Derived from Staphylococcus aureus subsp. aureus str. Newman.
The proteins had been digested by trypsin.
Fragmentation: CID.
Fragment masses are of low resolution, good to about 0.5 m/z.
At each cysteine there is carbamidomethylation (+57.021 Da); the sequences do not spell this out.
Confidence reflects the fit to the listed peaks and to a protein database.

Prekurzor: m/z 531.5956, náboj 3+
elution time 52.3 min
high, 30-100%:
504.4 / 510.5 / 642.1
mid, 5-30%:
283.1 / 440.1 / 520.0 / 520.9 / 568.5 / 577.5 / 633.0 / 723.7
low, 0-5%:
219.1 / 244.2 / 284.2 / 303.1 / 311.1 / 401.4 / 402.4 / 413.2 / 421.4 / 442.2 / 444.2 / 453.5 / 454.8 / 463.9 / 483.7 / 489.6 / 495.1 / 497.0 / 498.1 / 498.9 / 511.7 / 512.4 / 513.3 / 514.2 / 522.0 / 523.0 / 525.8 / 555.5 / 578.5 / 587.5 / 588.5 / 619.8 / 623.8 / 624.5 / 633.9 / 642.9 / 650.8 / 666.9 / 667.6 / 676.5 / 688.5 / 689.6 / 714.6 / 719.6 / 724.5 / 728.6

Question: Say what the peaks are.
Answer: 642.1 [y11++], 577.5 [y10++], 633.0 [y11-H2O++], 723.7 [y12++], 283.1 [a2], 440.1 [b3], 688.5 [y6], 587.5 [y5], 311.1 [b2], 463.9 [y8++], 513.3 [y4-NH3], 588.5 [y5 13C]

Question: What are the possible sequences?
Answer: M(+15.99)YELNTHTGEIIR, near certain

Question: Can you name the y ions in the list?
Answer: y5, y6, y8, y10, y11 and y12.

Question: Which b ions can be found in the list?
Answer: b2 and b3.

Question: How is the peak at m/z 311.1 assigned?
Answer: The ion b2 gives the peak at m/z 311.1; it corresponds to the first 2 residues (MY), charge 1+.

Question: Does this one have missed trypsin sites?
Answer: None were missed.